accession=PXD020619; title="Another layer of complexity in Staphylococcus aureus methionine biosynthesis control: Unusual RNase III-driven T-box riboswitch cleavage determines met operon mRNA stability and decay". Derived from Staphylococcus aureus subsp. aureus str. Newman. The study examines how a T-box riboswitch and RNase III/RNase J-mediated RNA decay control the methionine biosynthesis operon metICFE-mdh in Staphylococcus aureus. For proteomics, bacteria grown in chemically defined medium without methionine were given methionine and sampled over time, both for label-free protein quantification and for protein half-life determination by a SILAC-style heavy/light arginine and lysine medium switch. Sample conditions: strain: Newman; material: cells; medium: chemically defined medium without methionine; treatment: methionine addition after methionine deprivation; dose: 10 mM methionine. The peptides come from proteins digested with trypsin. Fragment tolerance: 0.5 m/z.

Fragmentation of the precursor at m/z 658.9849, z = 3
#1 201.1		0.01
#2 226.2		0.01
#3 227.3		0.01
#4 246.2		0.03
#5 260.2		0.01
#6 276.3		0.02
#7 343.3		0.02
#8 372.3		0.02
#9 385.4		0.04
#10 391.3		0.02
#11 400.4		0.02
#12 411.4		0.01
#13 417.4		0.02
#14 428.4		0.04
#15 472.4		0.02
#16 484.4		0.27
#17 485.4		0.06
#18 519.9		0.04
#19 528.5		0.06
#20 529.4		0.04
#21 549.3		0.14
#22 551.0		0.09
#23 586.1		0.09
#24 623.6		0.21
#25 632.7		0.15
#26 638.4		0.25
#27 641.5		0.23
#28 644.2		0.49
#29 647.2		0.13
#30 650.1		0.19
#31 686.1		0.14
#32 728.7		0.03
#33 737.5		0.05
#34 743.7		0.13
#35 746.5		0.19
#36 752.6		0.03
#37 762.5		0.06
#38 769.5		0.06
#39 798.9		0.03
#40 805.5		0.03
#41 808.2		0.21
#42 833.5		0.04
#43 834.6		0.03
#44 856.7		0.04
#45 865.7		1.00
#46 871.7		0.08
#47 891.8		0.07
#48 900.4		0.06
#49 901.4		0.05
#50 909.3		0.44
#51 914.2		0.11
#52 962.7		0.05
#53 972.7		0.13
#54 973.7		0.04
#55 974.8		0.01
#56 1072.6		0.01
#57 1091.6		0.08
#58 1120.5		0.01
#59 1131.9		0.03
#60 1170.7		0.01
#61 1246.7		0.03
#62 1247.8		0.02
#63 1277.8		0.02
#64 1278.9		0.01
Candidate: (cam)-TSDEDAEWEKKDPLVR [80%]; else another sequence or form [20%]
Neutral mass: 1973.933 Da
Fragment ions:
b2	246.2
y4	484.4
y4 13C	485.4
y9^2+	586.1
y10-H2O^2+	641.5
y10^2+	650.1
y11^2+	686.1
y12^2+	743.7
b12^2+	746.5
y13-H2O^2+	798.9
y13^2+	808.2
y14^2+	865.7
y15^2+	909.3
y9	1170.7